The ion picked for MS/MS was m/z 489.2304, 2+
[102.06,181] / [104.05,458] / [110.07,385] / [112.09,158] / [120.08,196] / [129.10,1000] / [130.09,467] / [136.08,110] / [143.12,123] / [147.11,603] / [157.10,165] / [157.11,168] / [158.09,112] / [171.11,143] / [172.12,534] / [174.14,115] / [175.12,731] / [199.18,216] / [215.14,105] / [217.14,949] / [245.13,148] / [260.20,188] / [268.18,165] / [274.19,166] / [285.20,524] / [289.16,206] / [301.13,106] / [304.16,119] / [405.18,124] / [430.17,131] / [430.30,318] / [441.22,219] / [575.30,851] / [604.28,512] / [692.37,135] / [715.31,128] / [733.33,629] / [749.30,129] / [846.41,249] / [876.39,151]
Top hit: MLEYHER
Confidence: secure
Mods: none; Precursor error: +2.7 ppm; Cleavages seen: 6 of 6
Peak assignments: y1 at 175.12 | y2 at 304.16 | y3 at 441.22 | y4 at 604.28 | y5 at 733.33 | y6 at 846.41 | b2 at 245.13 | y1-H2O at 157.11 | y1-NH3 at 158.09 | y5-H2O at 715.31 | a2 at 217.14 | internal EYH at 430.17 | imm. E at 102.06 | imm. M at 104.05 | imm. H at 110.07 | imm. R-NH3 at 112.09 | imm. Y at 136.08

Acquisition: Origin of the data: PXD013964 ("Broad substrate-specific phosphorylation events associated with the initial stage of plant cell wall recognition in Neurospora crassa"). The sample comes from Neurospora crassa. Conditions of this sample: strain: FGSC 2489; genotype: wild type; medium: Vogel's salts, pre-grown on 2% sucrose; treatment: D-galacturonic acid + L-rhamnose; dose: 1 mM each; time: 2 minute. Protease: trypsin. Analysis was carried out on Q Exactive.